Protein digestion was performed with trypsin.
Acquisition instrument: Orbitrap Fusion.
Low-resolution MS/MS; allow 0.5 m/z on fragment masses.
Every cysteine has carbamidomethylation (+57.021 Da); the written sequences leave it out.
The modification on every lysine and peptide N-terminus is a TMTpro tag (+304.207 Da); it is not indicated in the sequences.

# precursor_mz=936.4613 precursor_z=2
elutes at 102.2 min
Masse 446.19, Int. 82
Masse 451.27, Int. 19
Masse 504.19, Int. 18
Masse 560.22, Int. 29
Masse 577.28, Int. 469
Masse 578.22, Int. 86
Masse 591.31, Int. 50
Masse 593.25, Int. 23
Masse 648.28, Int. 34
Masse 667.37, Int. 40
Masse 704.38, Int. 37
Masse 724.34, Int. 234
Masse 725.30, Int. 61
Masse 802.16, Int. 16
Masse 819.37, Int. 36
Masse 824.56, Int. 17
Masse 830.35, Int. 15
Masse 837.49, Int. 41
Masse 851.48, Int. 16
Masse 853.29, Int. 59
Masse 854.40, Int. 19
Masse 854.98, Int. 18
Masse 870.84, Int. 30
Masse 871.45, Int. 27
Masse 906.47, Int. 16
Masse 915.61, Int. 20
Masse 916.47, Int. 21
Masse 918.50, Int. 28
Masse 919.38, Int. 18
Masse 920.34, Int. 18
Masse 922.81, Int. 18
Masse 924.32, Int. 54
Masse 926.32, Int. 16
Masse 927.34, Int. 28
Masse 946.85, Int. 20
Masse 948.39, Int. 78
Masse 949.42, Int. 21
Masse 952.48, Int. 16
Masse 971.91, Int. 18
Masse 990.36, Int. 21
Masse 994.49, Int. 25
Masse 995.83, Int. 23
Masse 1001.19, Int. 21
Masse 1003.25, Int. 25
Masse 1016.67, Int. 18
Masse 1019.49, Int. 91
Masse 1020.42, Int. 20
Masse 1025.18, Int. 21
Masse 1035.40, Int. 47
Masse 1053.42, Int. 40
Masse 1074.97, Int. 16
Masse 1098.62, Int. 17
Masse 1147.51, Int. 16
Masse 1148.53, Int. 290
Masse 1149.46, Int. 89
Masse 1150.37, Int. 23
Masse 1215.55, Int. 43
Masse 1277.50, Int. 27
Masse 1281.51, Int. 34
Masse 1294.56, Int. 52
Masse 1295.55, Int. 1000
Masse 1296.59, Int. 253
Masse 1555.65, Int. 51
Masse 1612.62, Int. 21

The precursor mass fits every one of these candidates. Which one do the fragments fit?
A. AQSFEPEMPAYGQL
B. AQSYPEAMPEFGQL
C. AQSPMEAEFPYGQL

Answer: C (AQSPMEAEFPYGQL). Number of matched b and y ions: 6 for A, 7 for B and 15 for C.

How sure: firm
Matched peaks: y5-NH3 at 560.22 | y5 at 577.28 | y5 iso1 at 578.22 | b3 at 591.31 | y6 at 724.34 | y6 iso1 at 725.30 | b5 at 819.37 | y7 at 853.29 | y7 iso1 at 854.40 | y8 at 924.32 | prec-H2O++ at 927.34 | b6 at 948.39 | b6 iso1 at 949.42 | b7 at 1019.49 | b7 iso1 at 1020.42 | y9-H2O at 1035.40 | y9 at 1053.42 | b8 at 1148.53 | b8 iso1 at 1149.46 | b9-H2O at 1277.50 | y11 at 1281.51 | b9 at 1295.55 | b9 iso1 at 1296.59 | b11 at 1555.65 | b12 at 1612.62